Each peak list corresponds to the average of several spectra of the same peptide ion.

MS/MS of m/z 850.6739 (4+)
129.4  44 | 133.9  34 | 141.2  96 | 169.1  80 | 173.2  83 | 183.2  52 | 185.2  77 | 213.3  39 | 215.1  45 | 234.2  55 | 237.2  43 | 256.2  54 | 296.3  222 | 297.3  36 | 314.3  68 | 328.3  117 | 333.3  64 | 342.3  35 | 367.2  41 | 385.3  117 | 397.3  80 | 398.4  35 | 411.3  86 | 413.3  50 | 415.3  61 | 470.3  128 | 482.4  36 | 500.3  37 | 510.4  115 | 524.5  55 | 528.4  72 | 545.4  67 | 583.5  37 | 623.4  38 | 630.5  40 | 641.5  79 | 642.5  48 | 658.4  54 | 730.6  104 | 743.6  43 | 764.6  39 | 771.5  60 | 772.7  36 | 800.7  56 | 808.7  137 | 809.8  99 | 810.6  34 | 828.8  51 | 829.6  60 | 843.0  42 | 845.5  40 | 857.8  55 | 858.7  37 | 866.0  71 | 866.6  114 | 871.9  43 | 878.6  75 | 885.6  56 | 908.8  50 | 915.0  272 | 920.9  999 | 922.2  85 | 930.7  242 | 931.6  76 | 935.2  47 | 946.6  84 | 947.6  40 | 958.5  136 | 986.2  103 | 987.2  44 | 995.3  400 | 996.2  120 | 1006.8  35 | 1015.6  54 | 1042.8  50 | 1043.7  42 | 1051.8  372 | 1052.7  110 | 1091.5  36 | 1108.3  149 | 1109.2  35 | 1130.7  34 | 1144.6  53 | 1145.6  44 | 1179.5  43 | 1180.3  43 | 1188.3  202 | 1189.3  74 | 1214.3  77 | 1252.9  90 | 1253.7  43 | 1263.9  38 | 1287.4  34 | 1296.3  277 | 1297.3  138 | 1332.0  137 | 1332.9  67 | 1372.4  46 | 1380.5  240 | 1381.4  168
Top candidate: LSLVDLPASEC(+57.02)LLEEDANRDNVTDFLHVSK, probability 99%
Calculated monoisotopic mass: 3398.6664 Da
Intensity explained: 54%
Residues the ladder does not order: L1-L3, A17-V22, S29-K30
Matched peaks:
ion	m/z
a2	173.2
y2	234.2
b3-H2O	296.3
b3	314.3
y3	333.3
a4	385.3
b4	413.3
y4	470.3
b5-H2O	510.4
b5	528.4
y5	583.5
b6-H2O	623.4
b6	641.5
y6	730.6
y14^2+	808.7
y7	845.5
y15^2+	866.0
b9-H2O	878.6
y24^3+	920.9
y16^2+	930.7
y8	946.6
y8 M+1	947.6
y25^3+	958.5
y17^2+	995.3
y18^2+	1051.8
y19^2+	1108.3
y20^2+	1188.3
y21^2+	1252.9
y22^2+	1296.3
y23^2+	1332.0
y24^2+	1380.5

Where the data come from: Taxonomy: Zea mays. Tandem mass spectra were obtained by HCD. Fragment tolerance: 0.5 m/z.